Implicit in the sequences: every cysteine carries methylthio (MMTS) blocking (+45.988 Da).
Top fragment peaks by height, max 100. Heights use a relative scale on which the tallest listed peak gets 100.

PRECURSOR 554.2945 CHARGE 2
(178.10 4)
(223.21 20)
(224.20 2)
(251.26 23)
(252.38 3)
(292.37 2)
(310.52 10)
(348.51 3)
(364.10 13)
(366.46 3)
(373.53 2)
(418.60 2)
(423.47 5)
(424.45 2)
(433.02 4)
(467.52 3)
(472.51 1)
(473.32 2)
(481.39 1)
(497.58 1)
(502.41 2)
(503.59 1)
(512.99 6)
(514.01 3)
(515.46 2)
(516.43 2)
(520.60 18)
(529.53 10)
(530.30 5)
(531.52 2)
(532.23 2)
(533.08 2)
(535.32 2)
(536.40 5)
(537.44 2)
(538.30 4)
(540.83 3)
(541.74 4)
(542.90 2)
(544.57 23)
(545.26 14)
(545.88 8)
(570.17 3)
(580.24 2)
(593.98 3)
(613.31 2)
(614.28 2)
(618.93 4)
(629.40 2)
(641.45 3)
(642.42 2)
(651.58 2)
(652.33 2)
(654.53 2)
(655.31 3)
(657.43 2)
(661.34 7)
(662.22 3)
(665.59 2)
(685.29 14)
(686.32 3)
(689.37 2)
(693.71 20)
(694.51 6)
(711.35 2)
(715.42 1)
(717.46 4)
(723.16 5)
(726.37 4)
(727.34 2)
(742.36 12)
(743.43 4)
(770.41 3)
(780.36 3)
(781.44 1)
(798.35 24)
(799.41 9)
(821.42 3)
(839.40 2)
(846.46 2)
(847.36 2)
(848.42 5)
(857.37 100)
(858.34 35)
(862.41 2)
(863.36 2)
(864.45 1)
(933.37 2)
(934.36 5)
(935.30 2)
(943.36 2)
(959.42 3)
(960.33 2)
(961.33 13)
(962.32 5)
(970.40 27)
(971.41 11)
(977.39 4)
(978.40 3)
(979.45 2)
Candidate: HIDTAFLYK [secure]
Modified residues: none | Chemical formula: C53H78N12O14 | Explained intensity: 52% | Bond coverage: 7 of 8 | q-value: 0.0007 | Source protein: NADP-dependent oxidoreductase domain-containing protein (BEMITA_LOCUS11963, A0A9P0AK48) | Neutral mass: 1106.574 Da | Residues whose order the peaks leave open: T4-A5
Ions assigned: 742.36 y6; 857.37 y7 +D; 970.40 y8 +I; 251.26 b2 +HI; 538.30 b5 +DTA; 685.29 b6 +F; 798.35 b7 +L; 961.33 b8 +Y; 780.36 b7-H2O; 223.21 a2; 770.41 a7; 545.26 precursor-H2O++; 686.32 b6 M+1; 743.43 y6 M+1; 781.44 b7-H2O M+1; 799.41 b7 M+1; 858.34 y7 M+1; 962.32 b8 M+1; 971.41 y8 M+1

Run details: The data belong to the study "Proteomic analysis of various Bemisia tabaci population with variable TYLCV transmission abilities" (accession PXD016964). This sample is of Bemisia tabaci origin. Enzymatic digestion was performed using trypsin. The instrument was LTQ Orbitrap Velos. Fragment tolerance: 0.5 m/z.